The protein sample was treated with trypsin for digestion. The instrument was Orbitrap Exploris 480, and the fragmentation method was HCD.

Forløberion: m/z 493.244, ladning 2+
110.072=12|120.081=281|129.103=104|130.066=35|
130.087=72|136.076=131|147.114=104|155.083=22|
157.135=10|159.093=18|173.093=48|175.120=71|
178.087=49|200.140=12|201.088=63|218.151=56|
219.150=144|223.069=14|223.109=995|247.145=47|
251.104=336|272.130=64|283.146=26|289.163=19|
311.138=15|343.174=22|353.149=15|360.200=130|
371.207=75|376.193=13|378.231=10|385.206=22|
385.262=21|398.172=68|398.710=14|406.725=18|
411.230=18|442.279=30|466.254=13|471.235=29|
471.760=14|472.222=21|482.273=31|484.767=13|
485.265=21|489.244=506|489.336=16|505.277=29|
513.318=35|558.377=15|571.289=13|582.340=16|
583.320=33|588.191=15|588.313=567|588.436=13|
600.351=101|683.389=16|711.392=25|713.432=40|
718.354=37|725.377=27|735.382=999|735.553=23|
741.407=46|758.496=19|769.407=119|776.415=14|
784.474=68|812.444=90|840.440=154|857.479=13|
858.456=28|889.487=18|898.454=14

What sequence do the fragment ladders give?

A precursor at m/z 493.244 with charge 2+ means a neutral mass of 984.473 Da.

y ions read from the C-terminal end; the starting point is water plus a proton (19.018):
y1 175.120: +156.102 = R
y2 289.163: +114.043 = N
y3 360.200: +71.037 = A
y4 489.244: +129.044 = E
y5 588.313: +99.069 = V
y6 735.382: +147.069 = F
y7 898.454: +163.072 = Y
Gap between the last y ion and the whole peptide (MH+): 87.03 = S

b series, N-terminal end first, starting from the mass of a proton (1.007):
b2 251.104: +250.097 = a gap (could be C + F, or S + Y, in either order)
b3 398.172: +147.068 = F

The peptide matched here is SYFVEANR; its mass is calculated as 984.466 Da.

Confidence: high, 99%
Identified fragments:
120.081  F immonium
136.076  Y immonium
175.120  y1
219.150  int(FV-CO)
223.109  a2
247.145  int(FV)
251.104  b2
283.146  int(YF-CO)
289.163  y2
311.138  int(YF)
343.174  y3-NH3
360.200  y3
398.172  b3
471.235  y4-H2O
472.222  y4-NH3
489.244  y4
571.289  y5-NH3
588.313  y5
718.354  y6-NH3
735.382  y6
898.454  y7
Likely interfering peptide: AEALSAGPLR, charge 2, m/z 492.78; its peaks: b2 201.088, y4 442.279, y5 513.318, y6 600.351, y7 713.432, y8 784.474